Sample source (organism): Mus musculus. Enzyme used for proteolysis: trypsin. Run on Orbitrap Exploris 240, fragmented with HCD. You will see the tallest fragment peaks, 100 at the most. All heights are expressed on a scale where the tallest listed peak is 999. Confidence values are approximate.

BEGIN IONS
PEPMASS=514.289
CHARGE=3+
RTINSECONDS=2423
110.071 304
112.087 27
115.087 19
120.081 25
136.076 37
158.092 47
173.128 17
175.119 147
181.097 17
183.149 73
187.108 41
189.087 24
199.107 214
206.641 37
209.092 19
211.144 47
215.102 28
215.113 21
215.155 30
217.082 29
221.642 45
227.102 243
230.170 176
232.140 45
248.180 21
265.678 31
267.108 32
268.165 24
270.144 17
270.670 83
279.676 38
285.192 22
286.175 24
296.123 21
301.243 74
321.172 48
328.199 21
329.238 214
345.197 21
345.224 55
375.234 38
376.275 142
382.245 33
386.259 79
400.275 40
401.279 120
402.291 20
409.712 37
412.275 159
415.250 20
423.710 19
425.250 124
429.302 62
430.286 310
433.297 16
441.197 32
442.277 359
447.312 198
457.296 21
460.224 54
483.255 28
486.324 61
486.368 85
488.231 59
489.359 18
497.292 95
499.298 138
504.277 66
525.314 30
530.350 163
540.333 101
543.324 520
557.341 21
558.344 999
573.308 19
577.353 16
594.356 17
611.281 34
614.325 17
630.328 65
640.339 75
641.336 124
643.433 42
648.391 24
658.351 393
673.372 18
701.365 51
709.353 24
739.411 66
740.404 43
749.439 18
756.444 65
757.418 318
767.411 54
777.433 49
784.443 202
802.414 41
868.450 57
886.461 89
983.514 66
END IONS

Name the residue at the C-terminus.
Residue: arginine (R).

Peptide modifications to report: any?
Yes, modified as follows: a TMT 6/10/11-plex tag on the N-terminus.

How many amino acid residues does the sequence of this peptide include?
A total of 12 residues.

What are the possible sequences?
[+229.1629]-VTQPEVDTPLGR
Estimated probability: 99%
Runners-up: none

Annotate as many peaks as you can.
558.344 -> b3 | 543.324 -> y5 | 658.351 -> y6 | 442.277 -> y4 | 757.418 -> y7 | 430.286 -> b2 | 227.102 -> int(PE) | 329.238 -> b1 | 199.107 -> int(TP) | 784.443 -> b5 | 230.170 -> cleaved tag | 530.350 -> a3 | 412.275 -> b2-H2O | 175.119 -> y1 | 425.250 -> y4-NH3 | 540.333 -> b3-H2O | 886.461 -> y8 | 640.339 -> y6-H2O | 301.243 -> a1 | 183.149 -> int(PL-CO) | 739.411 -> y7-H2O | 983.514 -> y9 | 756.444 -> a5 | 868.450 -> y8-H2O | 345.224 -> y3 | 767.411 -> b5-NH3 | 211.144 -> int(PL) | 158.092 -> y1-NH3 | 221.642 -> y4++ | 232.140 -> y2 | 187.108 -> int(VD-CO) | 441.197 -> int(PEVD) | 525.314 -> y5-H2O | 217.082 -> int(DT) | 215.102 -> int(VD) | 483.255 -> y9-H2O++ | 112.087 -> imm(R-NH3) | 189.087 -> int(DT-CO) | 268.165 -> int(PLG) | 328.199 -> y3-NH3 | 215.113 -> y2-NH3 | 402.291 -> a2 | 209.092 -> int(PE-H2O) | 181.097 -> int(TP-H2O)

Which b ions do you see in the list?
b1, b2, b3 and b5.

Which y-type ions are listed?
y1, y2, y3, y4, y5, y6, y7, y8 and y9.

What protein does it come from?
Carboxylesterase 3A (Ces3a, Q63880), residues 34 to 45.

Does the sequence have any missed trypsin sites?
No, none.